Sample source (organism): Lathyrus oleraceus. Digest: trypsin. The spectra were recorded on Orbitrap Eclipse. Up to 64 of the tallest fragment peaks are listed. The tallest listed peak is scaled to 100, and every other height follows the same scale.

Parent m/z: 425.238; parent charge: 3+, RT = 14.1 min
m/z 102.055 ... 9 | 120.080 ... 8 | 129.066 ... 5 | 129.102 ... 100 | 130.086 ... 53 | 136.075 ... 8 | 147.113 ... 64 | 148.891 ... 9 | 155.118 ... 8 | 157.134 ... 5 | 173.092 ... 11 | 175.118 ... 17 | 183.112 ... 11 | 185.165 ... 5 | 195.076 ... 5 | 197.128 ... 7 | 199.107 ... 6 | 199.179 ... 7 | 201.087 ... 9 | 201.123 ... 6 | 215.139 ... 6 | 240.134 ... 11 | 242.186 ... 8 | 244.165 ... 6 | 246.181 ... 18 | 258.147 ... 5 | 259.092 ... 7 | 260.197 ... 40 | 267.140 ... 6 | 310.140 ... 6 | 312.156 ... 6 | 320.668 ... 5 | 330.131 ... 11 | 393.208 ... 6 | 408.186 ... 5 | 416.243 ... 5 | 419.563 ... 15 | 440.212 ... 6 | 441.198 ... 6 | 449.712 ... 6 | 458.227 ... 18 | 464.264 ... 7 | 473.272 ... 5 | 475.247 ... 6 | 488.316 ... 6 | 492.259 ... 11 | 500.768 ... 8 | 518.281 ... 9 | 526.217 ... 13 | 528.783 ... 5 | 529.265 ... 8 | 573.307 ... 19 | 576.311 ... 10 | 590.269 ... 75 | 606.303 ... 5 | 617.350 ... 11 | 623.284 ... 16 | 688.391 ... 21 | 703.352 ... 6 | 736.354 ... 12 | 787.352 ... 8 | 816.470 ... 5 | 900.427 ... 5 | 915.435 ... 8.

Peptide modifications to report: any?
No modifications to list.

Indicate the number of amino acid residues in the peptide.
11 residues.

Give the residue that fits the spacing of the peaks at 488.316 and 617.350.
Gap: 129.034 | Match: glutamate (E) | Residue mass: 129.043

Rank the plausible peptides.
KAEEKAEEIVK
P(correct): 99%

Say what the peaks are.
imm E = 102.055; y1-H2O = 129.102; y1-NH3 = 130.086; y1 = 147.113; b2-NH3 = 183.112; y2 = 246.181; b3-NH3 = 312.156; b6-NH3 2+ = 320.668; int(AEE) = 330.131; precursor-NH3 3+ = 419.563; b4-H2O = 440.212; b4-NH3 = 441.198; b8-NH3 2+ = 449.712; b4 = 458.227; y8-H2O 2+ = 464.264; y8 2+ = 473.272; y4 = 488.316; y9-H2O 2+ = 528.783; y9-NH3 2+ = 529.265; y10 2+ = 573.307; y5 = 617.350; y6 = 688.391; y7 = 816.470; b8 = 915.435

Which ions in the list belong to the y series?
y1, y2, y4, y5, y6, y7, y8 and y10.

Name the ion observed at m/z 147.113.
Ion: y1. m/z: 147.113. Corresponds to the last residue (K), charge 1+.

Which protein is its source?
Synechocystis YCF37 (KIW84_024807, A0A9D5BD31, Pisum sativum), residues 79 to 89.

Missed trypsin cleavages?
Yes, 2: after K1 and K5.